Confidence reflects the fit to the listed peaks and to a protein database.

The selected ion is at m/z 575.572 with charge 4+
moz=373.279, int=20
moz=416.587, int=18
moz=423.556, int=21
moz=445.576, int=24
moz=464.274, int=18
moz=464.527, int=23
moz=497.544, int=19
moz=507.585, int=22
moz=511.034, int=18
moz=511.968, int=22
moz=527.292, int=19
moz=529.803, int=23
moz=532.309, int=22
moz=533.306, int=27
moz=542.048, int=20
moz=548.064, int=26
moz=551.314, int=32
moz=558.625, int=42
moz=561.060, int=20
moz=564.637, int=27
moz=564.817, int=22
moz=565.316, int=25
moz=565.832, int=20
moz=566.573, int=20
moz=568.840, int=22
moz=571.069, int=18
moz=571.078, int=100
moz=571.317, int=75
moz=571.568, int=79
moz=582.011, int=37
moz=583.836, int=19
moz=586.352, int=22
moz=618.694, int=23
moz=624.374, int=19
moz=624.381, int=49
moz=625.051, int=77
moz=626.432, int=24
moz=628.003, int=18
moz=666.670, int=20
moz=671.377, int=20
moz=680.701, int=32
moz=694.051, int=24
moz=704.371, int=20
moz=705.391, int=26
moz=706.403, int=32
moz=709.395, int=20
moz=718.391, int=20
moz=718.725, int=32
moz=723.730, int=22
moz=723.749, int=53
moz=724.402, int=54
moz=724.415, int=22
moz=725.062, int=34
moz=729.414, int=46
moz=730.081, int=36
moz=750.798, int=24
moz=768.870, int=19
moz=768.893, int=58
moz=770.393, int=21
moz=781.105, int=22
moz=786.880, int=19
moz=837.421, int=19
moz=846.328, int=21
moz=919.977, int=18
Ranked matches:
1. [Acetyl]-AAEDPATRRVQVAEHPRLLK - fairly high
Modifications: acetylation on the N-terminus
Elemental formula: C99H167N33O30
Monoisotopic mass: 2298.2557 Da
Matched intensity: 27%
Bonds covered: 8 of 19
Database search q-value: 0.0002
Protein: N-acetylgalactosamine kinase (Galk2, Q68FH4)
Position in protein: 2-21
Precursor neutral mass: 2298.259 Da
Order not shown by the fragments: A2-D4, P5-A13, P16-R17
Assignments: 373.279 y3; 558.625 b15 3+; 571.069 prec-H2O 4+; 571.317 prec-NH3 4+; 571.568 prec-NH3 4+ 13C; 624.374 y16 3+; 626.432 y5; 680.701 b18 3+; 704.371 b13 2+; 718.391 b19 3+; 718.725 b19 3+ 13C; 729.414 y19 3+; 768.893 b14 2+; 837.421 b15 2+

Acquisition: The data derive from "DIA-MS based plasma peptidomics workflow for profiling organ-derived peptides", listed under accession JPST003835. organism=Mus musculus. Recorded for this sample: material: liver; extract: endogenous peptide extract. No protease step here; the peptides were measured undigested. The experiment used timsTOF HT as its mass spectrometer.